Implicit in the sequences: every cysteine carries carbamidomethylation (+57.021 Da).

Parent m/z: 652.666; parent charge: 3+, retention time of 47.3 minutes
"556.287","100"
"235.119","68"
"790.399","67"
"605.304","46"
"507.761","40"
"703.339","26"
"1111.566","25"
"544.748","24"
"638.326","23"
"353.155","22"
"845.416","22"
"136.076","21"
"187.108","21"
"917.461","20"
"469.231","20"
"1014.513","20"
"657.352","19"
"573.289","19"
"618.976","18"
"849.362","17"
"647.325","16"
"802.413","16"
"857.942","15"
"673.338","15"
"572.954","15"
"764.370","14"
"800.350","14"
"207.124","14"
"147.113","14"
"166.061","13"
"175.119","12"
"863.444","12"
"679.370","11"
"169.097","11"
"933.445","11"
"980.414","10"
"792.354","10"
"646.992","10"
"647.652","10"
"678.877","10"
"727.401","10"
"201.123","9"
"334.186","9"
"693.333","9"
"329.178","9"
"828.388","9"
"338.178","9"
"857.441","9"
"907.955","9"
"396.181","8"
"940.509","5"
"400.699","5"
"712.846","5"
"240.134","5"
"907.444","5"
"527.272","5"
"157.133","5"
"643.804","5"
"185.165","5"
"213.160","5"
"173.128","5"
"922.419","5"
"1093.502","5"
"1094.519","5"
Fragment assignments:
y1 +R	175.12
y5	657.35
y5 2+	329.18
y7 +PY	917.46
y8 +P	1014.51
y8 2+	507.76
y9 +P	1111.57
y9 2+	556.29
y11 2+ +PH	673.34
y13 2+ +PH	790.40
y13 3+	527.27
y14 3+ +H	572.95
y15 3+ +P	605.30
b2 +[Carbamyl]-VP	240.13
b7	845.42
parent-NH3 3+	646.99
int(PHPH)	469.23
int(PHPHPH)	703.34
imm(Y)	136.08
y14 3+ isotope	573.29
parent-NH3 3+ isotope	647.33
Candidates, best first:
1. [Carbamyl]-VPHPHPHPPPYPHFTR	almost certain, 99%
Chemical formula: C93H126N28O20
Theoretical neutral mass: 1954.9703 Da
Matched intensity: 51%
Bonds covered: 9 of 15
Protein match: Scaffold attachment factor B2 (SAFB2, Q14151)
Position in protein: 936-951

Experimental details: The sample was sourced from Homo sapiens. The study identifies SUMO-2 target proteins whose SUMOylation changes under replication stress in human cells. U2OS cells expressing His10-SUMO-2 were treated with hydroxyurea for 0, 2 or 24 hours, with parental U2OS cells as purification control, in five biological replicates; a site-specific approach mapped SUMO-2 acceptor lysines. Sample conditions: strain: U2OS; treatment: untreated; time: 0 h; extract: His10-SUMO-2 conjugate purification (denaturing). The digesting enzyme was trypsin. Fragmented using HCD.